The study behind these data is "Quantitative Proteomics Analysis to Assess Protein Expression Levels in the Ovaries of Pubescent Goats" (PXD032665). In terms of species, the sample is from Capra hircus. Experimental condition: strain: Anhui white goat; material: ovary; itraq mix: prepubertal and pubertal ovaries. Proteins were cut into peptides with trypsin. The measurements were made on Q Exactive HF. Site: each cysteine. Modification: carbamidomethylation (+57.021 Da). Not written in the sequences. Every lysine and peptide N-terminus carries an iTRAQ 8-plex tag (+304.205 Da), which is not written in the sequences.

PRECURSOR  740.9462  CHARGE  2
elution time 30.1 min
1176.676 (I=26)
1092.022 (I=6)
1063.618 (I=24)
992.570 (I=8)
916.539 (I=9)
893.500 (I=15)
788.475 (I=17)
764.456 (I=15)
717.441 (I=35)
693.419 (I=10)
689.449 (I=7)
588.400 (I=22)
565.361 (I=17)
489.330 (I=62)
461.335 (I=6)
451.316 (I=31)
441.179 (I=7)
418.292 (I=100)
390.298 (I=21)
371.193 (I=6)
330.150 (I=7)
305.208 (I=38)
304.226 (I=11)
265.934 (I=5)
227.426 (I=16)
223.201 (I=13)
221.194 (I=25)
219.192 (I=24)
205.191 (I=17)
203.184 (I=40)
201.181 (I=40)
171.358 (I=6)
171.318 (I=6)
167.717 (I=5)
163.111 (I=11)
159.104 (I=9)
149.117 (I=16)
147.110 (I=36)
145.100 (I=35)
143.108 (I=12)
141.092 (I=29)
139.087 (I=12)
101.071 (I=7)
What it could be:
1. IAVEAQNK, high, 99%
PTMs: only the fixed ones | Chemical formula: C51[13C]14H113N17[15N]2O19 | Theoretical neutral mass: 1479.8871 Da | Residues the ladder does not order: none
Marked peaks:
451.316  y1
565.361  y2
693.419  y3
764.456  y4
893.500  y5
992.570  y6
1063.618  y7
418.292  b1
489.330  b2
588.400  b3
717.441  b4
788.475  b5
916.539  b6
390.298  a1
461.335  a2
689.449  a4
371.193  internal AVEA
101.071  Q immonium